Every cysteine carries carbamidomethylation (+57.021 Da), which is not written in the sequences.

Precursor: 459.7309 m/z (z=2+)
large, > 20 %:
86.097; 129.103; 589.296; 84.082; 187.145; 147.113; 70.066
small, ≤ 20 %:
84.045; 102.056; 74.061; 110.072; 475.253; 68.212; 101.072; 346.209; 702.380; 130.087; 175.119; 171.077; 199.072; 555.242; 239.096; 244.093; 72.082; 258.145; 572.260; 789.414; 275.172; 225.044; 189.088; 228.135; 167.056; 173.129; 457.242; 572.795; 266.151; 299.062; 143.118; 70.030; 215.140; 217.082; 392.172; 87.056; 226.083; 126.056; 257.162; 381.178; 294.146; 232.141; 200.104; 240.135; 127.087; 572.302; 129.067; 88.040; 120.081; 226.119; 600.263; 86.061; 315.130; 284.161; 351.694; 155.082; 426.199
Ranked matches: {"ESLNEAQK": "confident"}
Modified residues: none
Elemental formula: C37H63N11O16
Monoisotopic mass: 917.4454 Da
Bond coverage: 7 of 7
Protein match: Spectrin alpha chain, erythrocytic 1 (SPTA1, P02549)
Location: 1283-1290
Species: Homo sapiens
Neutral mass: 917.447 Da
Residues whose order the peaks leave open: none
Interpreted peaks:
| m/z | ion |
|---|---|
| 147.113 | y1 |
| 275.172 | y2 |
| 346.209 | y3 |
| 475.253 | y4 |
| 589.296 | y5 |
| 702.380 | y6 |
| 351.694 | y6++ |
| 789.414 | y7 |
| 217.082 | b2 |
| 129.103 | y1-H2O |
| 130.087 | y1-NH3 |
| 257.162 | y2-H2O |
| 258.145 | y2-NH3 |
| 457.242 | y4-H2O |
| 199.072 | b2-H2O |
| 426.199 | b4-H2O |
| 555.242 | b5-H2O |
| 102.056 | a1 |
| 189.088 | a2 |
| 200.104 | internal-AQ |
| 226.083 | internal-NE-H2O |
| 228.135 | internal-LN |
| 244.093 | internal-NE |
| 315.130 | internal-NEA |
| 84.045 | Imm-E-H2O |
| 84.082 | Imm-K-NH3 |
| 86.097 | Imm-L/I |
| 87.056 | Imm-N |
| 101.072 | Imm-Q |

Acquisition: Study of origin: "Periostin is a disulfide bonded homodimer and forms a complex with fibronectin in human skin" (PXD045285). organism=Homo sapiens. Recorded for this sample: material: skin; fraction: upper gel band. Protein digestion was performed with trypsin. These are HCD spectra acquired on Orbitrap Eclipse.